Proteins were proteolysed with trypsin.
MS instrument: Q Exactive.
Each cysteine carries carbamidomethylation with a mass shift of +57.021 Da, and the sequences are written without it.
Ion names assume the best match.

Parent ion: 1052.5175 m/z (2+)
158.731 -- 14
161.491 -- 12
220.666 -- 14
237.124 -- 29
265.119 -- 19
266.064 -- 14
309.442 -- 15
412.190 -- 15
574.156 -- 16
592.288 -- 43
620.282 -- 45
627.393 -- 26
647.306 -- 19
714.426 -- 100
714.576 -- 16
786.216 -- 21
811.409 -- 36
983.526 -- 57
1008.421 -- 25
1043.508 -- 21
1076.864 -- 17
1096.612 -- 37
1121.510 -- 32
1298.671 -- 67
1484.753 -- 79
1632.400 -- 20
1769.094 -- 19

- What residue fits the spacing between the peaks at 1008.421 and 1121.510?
  The gap comes to 113.089. The residue that fits is leucine or isoleucine (L/I), residue mass 113.084.

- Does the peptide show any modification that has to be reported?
  None.

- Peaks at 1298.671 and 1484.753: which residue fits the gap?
  The residue mass of tryptophan (W) is 186.079, which matches the gap of 186.082.

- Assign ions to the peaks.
    237.124 a2
  265.119 b2
  412.190 b3
  592.288 a5
  620.282 b5
  627.393 y5
  714.426 y6
  811.409 y14 2+
  983.526 y9
  1008.421 b8
  1043.508 precursor-H2O 2+
  1096.612 y10
  1121.510 b9
  1298.671 y12
  1484.753 y13

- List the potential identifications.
  #1 TYFAHWSDLGPDSPQVRK: 99%

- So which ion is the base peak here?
  mz=714.426; ion=y6; description=the last 6 residues (SPQVRK), charge 1+

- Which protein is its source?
  Alpha-2 globin (Q19LH2), residues 42 to 59.

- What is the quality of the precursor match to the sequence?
  m/z (calc) = 1052.5160; error = +1.5 ppm.

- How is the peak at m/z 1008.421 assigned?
  m/z 1008.421 corresponds to b8, i.e. the first 8 residues (TYFAHWSD), charge 1+.